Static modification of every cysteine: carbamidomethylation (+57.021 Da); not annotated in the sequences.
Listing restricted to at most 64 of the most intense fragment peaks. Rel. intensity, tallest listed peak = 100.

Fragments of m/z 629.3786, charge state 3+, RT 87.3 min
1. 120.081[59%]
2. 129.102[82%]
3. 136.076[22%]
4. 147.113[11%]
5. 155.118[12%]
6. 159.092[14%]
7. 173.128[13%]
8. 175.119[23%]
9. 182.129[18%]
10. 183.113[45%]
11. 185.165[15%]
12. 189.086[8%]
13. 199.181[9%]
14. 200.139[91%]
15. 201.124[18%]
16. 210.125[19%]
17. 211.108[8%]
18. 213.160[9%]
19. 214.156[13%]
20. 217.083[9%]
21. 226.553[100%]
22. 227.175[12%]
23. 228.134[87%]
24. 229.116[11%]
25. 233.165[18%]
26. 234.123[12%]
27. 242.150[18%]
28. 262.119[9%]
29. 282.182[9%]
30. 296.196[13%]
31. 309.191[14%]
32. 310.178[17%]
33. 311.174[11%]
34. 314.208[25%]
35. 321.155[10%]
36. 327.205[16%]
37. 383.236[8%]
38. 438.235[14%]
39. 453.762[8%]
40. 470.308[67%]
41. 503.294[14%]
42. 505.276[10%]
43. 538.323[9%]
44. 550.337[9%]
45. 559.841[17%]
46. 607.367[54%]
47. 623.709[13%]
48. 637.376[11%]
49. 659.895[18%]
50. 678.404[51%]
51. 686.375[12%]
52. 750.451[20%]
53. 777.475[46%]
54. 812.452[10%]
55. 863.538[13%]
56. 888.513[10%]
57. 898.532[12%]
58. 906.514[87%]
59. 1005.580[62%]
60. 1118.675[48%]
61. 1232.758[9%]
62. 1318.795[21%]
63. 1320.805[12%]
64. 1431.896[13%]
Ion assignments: 175.119 -> y1 +R; 470.308 -> y4 +PVV; 607.367 -> y5 +H; 678.404 -> y6 +A; 777.475 -> y7 +V; 906.514 -> y8 +E; 453.762 -> y8 2+; 1005.580 -> y9 +V; 503.294 -> y9 2+; 1118.675 -> y10 +L; 559.841 -> y10 2+; 1318.795 -> y12 +SI; 659.895 -> y12 2+; 228.134 -> b2 +QV; 327.205 -> b3 +V; 888.513 -> y8-H2O; 210.125 -> b2-H2O; 211.108 -> b2-NH3; 309.191 -> b3-H2O; 310.178 -> b3-NH3; 438.235 -> b4-NH3; 550.337 -> b5-H2O; 637.376 -> b6-H2O; 750.451 -> b7-H2O; 863.538 -> b8-H2O; 200.139 -> a2; 623.709 -> p-NH3 3+; 173.128 -> internal LS-CO; 183.113 -> internal LS-H2O; 185.165 -> internal LV-CO; 199.181 -> internal IL-CO; 201.124 -> internal LS; 213.160 -> internal LV; 214.156 -> internal QL-CO; 227.175 -> internal IL; 229.116 -> internal VE; 242.150 -> internal QL; 296.196 -> internal PVV; 314.208 -> internal LSI
Ranked matches: {"QVVQLSILVEVAHPVVR": 0.99}
Molecular formula: C86H148N24O23; Precursor mass error: -0.5 ppm; Bond coverage: 11 of 16; Source protein: DUF4438 domain-containing protein (CBS1_09880, A0AAE5XDD6); Protein positions: 19-35; Protein's organism: Fervidobacterium changbaicum; Stretches of unproven order: Q1-V2, Q4-L5, S6-I7, P14-V16

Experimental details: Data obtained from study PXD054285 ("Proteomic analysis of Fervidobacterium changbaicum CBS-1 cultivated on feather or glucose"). Sample organism: Fervidobacterium changbaicum. The sample: strain: CBS-1; genome: CP026721. The proteins underwent trypsin digestion. The spectra were recorded on Orbitrap Exploris 480.